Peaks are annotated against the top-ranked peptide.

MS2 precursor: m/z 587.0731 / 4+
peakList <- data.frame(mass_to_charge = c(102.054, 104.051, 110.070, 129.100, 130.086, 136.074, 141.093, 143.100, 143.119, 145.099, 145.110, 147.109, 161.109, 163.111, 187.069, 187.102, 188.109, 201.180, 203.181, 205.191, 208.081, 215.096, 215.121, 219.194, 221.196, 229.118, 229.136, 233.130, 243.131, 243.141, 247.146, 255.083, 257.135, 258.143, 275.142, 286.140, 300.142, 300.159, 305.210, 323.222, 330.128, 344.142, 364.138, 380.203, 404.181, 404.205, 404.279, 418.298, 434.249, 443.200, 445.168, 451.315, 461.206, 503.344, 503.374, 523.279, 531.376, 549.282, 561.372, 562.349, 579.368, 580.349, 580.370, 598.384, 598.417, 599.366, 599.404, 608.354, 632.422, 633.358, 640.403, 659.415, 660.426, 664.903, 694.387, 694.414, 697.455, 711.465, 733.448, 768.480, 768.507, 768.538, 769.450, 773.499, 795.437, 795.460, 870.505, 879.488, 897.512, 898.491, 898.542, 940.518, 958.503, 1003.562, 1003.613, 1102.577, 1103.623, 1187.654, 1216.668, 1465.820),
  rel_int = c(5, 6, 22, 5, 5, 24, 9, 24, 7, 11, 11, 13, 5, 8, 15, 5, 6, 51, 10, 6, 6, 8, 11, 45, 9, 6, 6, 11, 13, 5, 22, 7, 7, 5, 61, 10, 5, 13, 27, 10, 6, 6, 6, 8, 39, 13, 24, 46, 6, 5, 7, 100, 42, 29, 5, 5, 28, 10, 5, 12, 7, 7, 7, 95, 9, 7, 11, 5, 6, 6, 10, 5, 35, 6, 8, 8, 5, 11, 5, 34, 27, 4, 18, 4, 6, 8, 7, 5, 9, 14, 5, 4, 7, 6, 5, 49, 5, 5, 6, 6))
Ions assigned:
mz,ion
451.315,y1 +K[+304.2054]
579.368,y2 +Q
694.414,y3 +D
795.460,y4 +T
958.503,y5 +Y
418.298,b1 +[+304.2054]-L
531.376,b2 +L
660.426,b3 +E
773.499,b4 +L
1003.562,b6 +DD
562.349,y2-17
940.518,y5-18
632.422,a3
286.140,VDA internal
330.128,DDV internal
344.142,LDD internal
102.054,Imm-E
136.074,Imm-Y
305.210,cleaved tag
Candidate peptides:
  [+304.2054]-LLELDDVDAVYTDQK[+304.2054]: almost certain
Molecular formula: C90[13C]14H169N23[15N]2O35
Error: +0.4 ppm
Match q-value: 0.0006

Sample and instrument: The biological source of the sample is Arachis hypogaea. Recorded for this sample: run type: fraction series; material: shell; extract: high-pH reversed-phase peptide fraction; itraq channels: mixed treatment conditions. Enzymatic digestion was performed using trypsin. Instrument of acquisition: TripleTOF 5600.